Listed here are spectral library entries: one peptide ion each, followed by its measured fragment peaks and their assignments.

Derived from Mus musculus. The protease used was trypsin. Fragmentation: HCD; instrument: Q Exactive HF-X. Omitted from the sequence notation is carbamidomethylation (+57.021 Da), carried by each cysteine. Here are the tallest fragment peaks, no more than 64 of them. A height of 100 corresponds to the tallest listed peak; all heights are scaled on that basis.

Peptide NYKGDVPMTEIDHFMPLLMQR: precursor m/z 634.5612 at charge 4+
101.071 , 14 [imm Q]
102.055 , 16 [imm E]
110.072 , 20 [imm H]
120.081 , 65 [imm F]
129.103 , 100
136.076 , 32 [imm Y]
147.113 , 22
159.091 , 15
171.113 , 13
175.119 , 25 [y(1)+]
183.150 , 13
199.181 , 23
215.139 , 35
216.920 , 32
227.176 , 12
233.165 , 15
243.133 , 20
258.109 , 14
303.952 , 11
326.171 , 13
371.193 , 15
379.223 , 12 [y(6)++]
434.218 , 20 [y(3)+]
521.281 , 18
542.316 , 19
547.301 , 31 [y(4)+]
578.260 , 12 [b(5)+]
587.373 , 21
606.268 , 13
615.848 , 11
616.257 , 12
625.265 , 12
626.310 , 45
626.802 , 60
649.382 , 15
649.898 , 21
672.395 , 14
677.326 , 41 [b(6)+]
689.368 , 26
691.856 , 17 [y(11)-H2O++]
702.387 , 20
757.439 , 31 [y(6)+]
765.387 , 17 [y(12)++]
765.888 , 20 [y(12)++ 13C]
811.962 , 17
812.473 , 52
815.911 , 19 [y(13)++]
816.400 , 24
820.914 , 24
821.405 , 16
824.371 , 13 [b(14)++]
829.420 , 17
837.418 , 13
844.463 , 11
849.461 , 20
881.428 , 15 [y(14)++]
886.494 , 14
888.471 , 12
893.983 , 23
894.465 , 12
900.984 , 14
1012.515 , 22
1131.612 , 11
1141.559 , 11
Probability correct: 99%

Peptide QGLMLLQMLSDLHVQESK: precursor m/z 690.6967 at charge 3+
101.072 , 33 [a(1)+]
104.053 , 29 [imm M]
107.604 , 9
110.072 , 24 [imm H]
120.081 , 26
129.103 , 36 [y(1)-H2O+]
147.113 , 13 [y(1)+]
151.632 , 10
157.097 , 10
165.683 , 11
184.705 , 10
186.088 , 21 [b(2)+]
199.181 , 25 [int(LL-CO)]
215.680 , 100
217.137 , 16 [int(LM-CO)]
227.178 , 14 [int(LL)]
234.145 , 31 [y(2)+]
242.151 , 31 [int(LQ)]
245.133 , 24 [int(LM)]
282.147 , 14 [b(3)-NH3+]
299.172 , 35 [b(3)+]
303.929 , 71
337.188 , 60
355.234 , 18 [int(LLQ)]
373.188 , 14 [int(LQM)]
413.187 , 37 [b(4)-NH3+]
491.247 , 24 [y(4)+]
496.255 , 12
525.294 , 14
526.269 , 24 [b(5)-NH3+]
527.292 , 12
578.316 , 14
590.315 , 19 [y(5)+]
607.308 , 12
609.644 , 19
638.367 , 13 [b(6)-H2O+]
643.835 , 11
684.697 , 33 [p-H2O+++]
685.027 , 57 [p-NH3+++]
698.848 , 28 [y(12)-H2O++]
699.345 , 46 [y(12)-NH3++]
727.372 , 22 [y(6)+]
764.395 , 34 [y(13)++]
766.425 , 20 [b(7)-H2O+]
784.413 , 13
840.463 , 15 [y(7)+]
879.476 , 18
897.461 , 14 [b(8)-H2O+]
955.483 , 14 [y(8)+]
1042.518 , 43 [y(9)+]
1045.543 , 12
1134.919 , 12
1155.588 , 29
1287.637 , 17
Probability correct: 99%